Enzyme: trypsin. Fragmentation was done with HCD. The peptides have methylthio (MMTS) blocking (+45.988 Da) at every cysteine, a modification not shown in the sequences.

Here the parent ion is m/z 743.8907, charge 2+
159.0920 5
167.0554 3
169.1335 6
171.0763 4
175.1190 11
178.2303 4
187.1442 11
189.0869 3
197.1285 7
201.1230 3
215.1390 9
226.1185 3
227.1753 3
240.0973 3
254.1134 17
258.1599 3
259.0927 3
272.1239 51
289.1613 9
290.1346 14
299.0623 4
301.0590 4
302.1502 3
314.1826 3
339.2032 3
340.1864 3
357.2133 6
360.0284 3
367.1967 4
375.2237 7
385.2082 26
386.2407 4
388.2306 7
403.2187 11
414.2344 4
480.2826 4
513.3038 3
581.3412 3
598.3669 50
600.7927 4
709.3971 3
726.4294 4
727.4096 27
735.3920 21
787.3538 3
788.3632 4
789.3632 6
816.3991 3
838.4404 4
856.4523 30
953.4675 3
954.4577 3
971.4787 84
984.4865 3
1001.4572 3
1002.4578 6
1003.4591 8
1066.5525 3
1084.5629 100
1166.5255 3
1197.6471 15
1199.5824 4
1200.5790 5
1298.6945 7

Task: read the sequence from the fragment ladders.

The neutral mass of the precursor (m/z 743.8907, 2+) is 1485.767 Da.

y series, reading in from the C-terminus, initial value water plus a proton (19.018):
y1 175.1190: +156.1012 = R
y2 289.1613: +114.0423 = N
y3 388.2306: +99.0693 = V
y5 598.3669: +210.1363 = a gap, perhaps L/I + P
y6 727.4096: +129.0427 = E
y7 856.4523: +129.0427 = E
y8 971.4787: +115.0264 = D
y9 1084.5629: +113.0842 = L/I
y10 1197.6471: +113.0842 = L/I
y11 1298.6945: +101.0474 = T
Step from the last y ion to MH+: 188.08 = a gap, perhaps G + M, or S + T

b-ion ladder, read starting at the N-terminus, from a single proton (1.007):
b2 189.0869: +188.0796 = a gap, perhaps G + M, or S + T
b3 290.1346: +101.0477 = T
b4 403.2187: +113.0841 = L/I

Putting the steps together: <gap 188.0796>TLLDEE<gap 210.1363>VNR. This is not a full sequence. L is written for L/I.

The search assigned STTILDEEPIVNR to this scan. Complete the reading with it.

188.0796 = ST (calculated 188.080)
210.1363 = PI (calculated 210.137)
The peptide's calculated mass is 1485.767 Da.

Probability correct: 0.99
Peak assignments:
ion	m/z
b2-H2O	171.0763
y1	175.1190
int TI-CO	187.1442
b2	189.0869
int TI-H2O	197.1285
int TI	215.1390
int IL	227.1753
int EE	259.0927
b3-H2O	272.1239
y2	289.1613
b3	290.1346
int EPI	340.1864
a4	375.2237
b4-H2O	385.2082
y3	388.2306
b4	403.2187
y5-NH3	581.3412
y5	598.3669
y6-H2O	709.3971
y6	727.4096
y7-H2O	838.4404
y7	856.4523
y8-H2O	953.4675
y8-NH3	954.4577
y8	971.4787
y9-H2O	1066.5525
y9	1084.5629
y10	1197.6471
y11	1298.6945